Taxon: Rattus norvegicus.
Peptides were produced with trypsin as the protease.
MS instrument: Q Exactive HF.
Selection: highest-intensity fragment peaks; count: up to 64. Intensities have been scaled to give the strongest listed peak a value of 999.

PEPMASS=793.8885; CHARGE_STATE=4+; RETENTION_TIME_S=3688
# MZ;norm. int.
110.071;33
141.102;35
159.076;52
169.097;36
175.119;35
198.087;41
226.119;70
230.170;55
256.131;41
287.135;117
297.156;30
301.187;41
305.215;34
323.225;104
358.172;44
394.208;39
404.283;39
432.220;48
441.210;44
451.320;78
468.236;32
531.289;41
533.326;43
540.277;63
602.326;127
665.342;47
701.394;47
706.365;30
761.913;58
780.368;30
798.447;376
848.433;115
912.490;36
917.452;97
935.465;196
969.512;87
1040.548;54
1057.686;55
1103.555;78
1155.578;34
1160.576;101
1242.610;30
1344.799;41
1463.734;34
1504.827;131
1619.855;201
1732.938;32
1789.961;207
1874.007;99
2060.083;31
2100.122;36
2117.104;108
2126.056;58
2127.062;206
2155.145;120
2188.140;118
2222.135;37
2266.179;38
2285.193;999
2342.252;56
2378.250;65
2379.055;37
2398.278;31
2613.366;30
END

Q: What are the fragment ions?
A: 798.447 (y7); 935.465 (b6); 602.326 (y5); 287.135 (y2-NH3); 848.433 (b5); 1160.576 (b9); 917.452 (b6-H2O); 969.512 (y9); 1103.555 (b8); 226.119 (int(PAG)); 1040.548 (y10); 432.220 (y3); 701.394 (y6); 533.326 (b2); 531.289 (y4); 256.131 (int(SPA)); 394.208 (int(PAGPA)); 404.283 (b1); 912.490 (y8); 175.119 (y1); 1155.578 (y11); 305.215 (cleaved tag); 1242.610 (y12); 297.156 (int(AGPA))

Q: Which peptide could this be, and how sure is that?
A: [+304.2071]-VEGEESPAGPAAATASSNSDAGNPVAVQER (very high, 99%)

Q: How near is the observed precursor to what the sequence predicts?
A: m/z calculated: 793.8883. Resulting error: +0.3 ppm.